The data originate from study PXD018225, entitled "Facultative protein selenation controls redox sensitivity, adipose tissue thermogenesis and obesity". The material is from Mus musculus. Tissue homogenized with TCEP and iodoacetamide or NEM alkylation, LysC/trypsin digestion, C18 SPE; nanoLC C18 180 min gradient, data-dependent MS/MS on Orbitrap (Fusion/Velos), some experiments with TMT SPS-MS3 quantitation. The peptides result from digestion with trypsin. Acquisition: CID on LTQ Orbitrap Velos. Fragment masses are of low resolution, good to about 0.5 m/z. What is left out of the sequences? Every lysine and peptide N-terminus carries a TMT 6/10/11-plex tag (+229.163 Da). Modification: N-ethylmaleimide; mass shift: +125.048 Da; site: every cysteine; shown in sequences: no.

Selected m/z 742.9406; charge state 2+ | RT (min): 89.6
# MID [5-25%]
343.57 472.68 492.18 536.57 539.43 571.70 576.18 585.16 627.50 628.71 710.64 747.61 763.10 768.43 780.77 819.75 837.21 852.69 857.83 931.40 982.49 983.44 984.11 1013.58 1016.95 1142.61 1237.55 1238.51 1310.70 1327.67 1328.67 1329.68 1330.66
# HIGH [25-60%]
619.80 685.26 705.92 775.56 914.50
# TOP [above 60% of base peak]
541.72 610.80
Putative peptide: LEVGFPPVLER
Posterior probability: 99%
Close rivals: none found
Modifications: only the fixed ones
Share of listed intensity explained: 37%
Assigned peaks:
| m/z | ion |
|---|---|
| 343.57 | b1 |
| 472.68 | b2 |
| 571.70 | b3 |
| 610.80 | b4-H2O |
| 628.71 | b4 |
| 710.64 | y6 |
| 747.61 | a5 |
| 775.56 | b5 |
| 857.83 | y7 |
| 914.50 | y8 |
| 1013.58 | y9 |
| 1142.61 | y10 |